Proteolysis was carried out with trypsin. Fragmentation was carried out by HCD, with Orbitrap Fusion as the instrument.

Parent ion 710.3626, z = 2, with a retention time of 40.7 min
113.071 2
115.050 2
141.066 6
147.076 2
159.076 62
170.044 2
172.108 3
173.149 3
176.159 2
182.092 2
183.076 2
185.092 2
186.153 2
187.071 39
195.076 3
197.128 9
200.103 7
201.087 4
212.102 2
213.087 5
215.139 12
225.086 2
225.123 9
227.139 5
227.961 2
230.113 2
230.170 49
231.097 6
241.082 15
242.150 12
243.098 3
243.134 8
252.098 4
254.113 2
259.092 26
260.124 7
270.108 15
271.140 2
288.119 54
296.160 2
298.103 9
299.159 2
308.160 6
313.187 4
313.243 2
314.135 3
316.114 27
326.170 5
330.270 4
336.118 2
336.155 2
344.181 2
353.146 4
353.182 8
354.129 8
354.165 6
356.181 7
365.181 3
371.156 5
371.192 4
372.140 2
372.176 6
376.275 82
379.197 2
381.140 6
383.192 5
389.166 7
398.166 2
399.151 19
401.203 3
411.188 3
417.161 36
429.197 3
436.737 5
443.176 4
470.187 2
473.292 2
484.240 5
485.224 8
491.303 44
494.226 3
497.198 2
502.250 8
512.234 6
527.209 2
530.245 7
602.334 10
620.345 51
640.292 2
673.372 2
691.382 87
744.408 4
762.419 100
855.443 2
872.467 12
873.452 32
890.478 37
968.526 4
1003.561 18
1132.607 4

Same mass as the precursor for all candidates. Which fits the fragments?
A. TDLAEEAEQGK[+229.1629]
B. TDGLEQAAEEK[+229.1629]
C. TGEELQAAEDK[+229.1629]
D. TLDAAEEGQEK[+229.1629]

The answer is C.

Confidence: 99%
Marked peaks: 141.066 b2-H2O; 159.076 b2; 172.108 int QA-CO; 183.076 int AE-H2O; 187.071 int GE; 200.103 int QA; 201.087 int AE; 215.139 int EL-CO; 225.123 int EL-H2O; 230.170 intact tag; 231.097 int EE-CO; 241.082 int EE-H2O; 242.150 int LQ; 243.134 int EL; 259.092 int EE; 260.124 a3; 270.108 b3-H2O; 271.140 int QAA; 288.119 b3; 298.103 int GEE-H2O; 313.187 int LQA; 316.114 int GEE; 353.182 int ELQ-H2O; 354.165 int EEL-H2O; 371.192 int ELQ; 372.176 int EEL; 376.275 y1; 389.166 a4; 399.151 b4-H2O; 417.161 b4; 429.197 int GEEL; 436.737 y6-H2O 2+; 473.292 y2-H2O; 491.303 y2; 502.250 a5; 512.234 b5-H2O; 530.245 b5; 602.334 y3-H2O; 620.345 y3; 640.292 b6-H2O; 673.372 y4-H2O; 691.382 y4; 744.408 y5-H2O; 762.419 y5; 872.467 y6-H2O; 873.452 y6-NH3; 890.478 y6; 1003.561 y7; 1132.607 y8